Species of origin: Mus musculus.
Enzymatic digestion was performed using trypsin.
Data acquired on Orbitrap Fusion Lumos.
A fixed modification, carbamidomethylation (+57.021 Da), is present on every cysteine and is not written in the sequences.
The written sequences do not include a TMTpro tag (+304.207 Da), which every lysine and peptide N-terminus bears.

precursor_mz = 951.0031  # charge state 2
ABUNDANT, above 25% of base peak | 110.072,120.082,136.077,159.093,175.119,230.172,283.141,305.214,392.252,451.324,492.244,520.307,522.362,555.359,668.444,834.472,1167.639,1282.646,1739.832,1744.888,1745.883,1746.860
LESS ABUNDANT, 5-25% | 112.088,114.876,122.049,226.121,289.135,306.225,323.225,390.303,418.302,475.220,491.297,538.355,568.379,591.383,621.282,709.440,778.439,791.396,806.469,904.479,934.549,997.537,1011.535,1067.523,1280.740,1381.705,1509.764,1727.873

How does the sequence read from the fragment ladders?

For precursor m/z 951.0031 and charge 2+: neutral mass 1899.992 Da.

In the y series, reading runs from the C-terminus and begins at water plus a proton (19.018):
y1 175.119: +156.101 = R
y3 492.244: +317.125 = a gap consistent with M + W
y4 621.282: +129.038 = E
y6 791.396: +170.114 = a gap consistent with A + V, or G + L/I
y7 904.479: +113.083 = L/I
y8 1067.523: +163.044 = Y
Between the last y ion and the whole peptide (MH+): 833.48 = an open gap

The b series is read from the N-terminus and starts from a proton (1.007):
b1 392.252: +391.245 = S with the terminal +304.21
b2 520.307: +128.055 = Q
b? 834.472: +314.165 = an open gap
b? 997.537: +163.065 = Y
b? 1167.639: +170.102 = a gap consistent with A + V, or G + L/I
b? 1280.740: +113.101 = L/I

Across the two ladders, b 1167.639 to the complement of y 791.396: 57.03 = G

That gives SQ<gap 314.165>YLGLE<gap 317.125>R; these steps do not settle the rest. L stands for leucine or isoleucine, which have the same mass.

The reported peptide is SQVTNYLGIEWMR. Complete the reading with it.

314.165 Da is VTN, whose residues add up to 314.159.
317.125 Da is WM, whose residues add up to 317.120.
Whole peptide: calculated 1899.984 Da, measured 1899.992.

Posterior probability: 99%
Fragment ions: 112.088 [imm R-NH3], 136.077 [imm Y], 159.093 [imm W], 175.119 [y1], 289.135 [y2-NH3], 392.252 [b1], 475.220 [y3-NH3], 492.244 [y3], 520.307 [b2], 591.383 [a3], 621.282 [y4], 791.396 [y6], 834.472 [b5], 904.479 [y7], 997.537 [b6], 1067.523 [y8], 1167.639 [b8], 1280.740 [b9], 1282.646 [y10], 1381.705 [y11], 1509.764 [y12]